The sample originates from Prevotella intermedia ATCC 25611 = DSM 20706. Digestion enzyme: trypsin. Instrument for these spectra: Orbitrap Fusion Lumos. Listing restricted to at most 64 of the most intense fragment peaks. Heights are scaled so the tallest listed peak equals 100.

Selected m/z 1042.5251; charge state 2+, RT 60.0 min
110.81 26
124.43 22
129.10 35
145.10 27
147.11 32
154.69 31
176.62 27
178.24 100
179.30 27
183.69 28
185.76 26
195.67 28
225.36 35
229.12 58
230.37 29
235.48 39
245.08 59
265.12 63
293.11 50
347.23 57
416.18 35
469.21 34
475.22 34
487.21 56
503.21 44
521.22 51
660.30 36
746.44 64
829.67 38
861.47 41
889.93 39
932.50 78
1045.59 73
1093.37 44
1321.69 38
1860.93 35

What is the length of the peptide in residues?
It contains 19 residues.

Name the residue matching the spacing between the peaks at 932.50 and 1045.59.
Subtraction gives 113.09, which matches the residue mass of leucine or isoleucine (L/I) (113.08).

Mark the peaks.
147.11 -> y1, 347.23 -> y3, 746.44 -> y8, 861.47 -> y9, 932.50 -> y10, 1045.59 -> y11, 1321.69 -> y13, 293.11 -> b2, 521.22 -> b4, 129.10 -> y1-H2O, 503.21 -> b4-H2O, 265.12 -> a2

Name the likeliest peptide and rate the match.
EYLDELEFLADTAGAVTVK (confidence 99%)

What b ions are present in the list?
b2 and b4.

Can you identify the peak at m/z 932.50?
m/z: 932.50 | Ion: y10 | Description: the last 10 residues (ADTAGAVTVK), charge 1+

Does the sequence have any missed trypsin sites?
None were missed.

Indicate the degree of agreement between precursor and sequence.
Calculation gives m/z 1042.5253, hence an error of -0.2 ppm.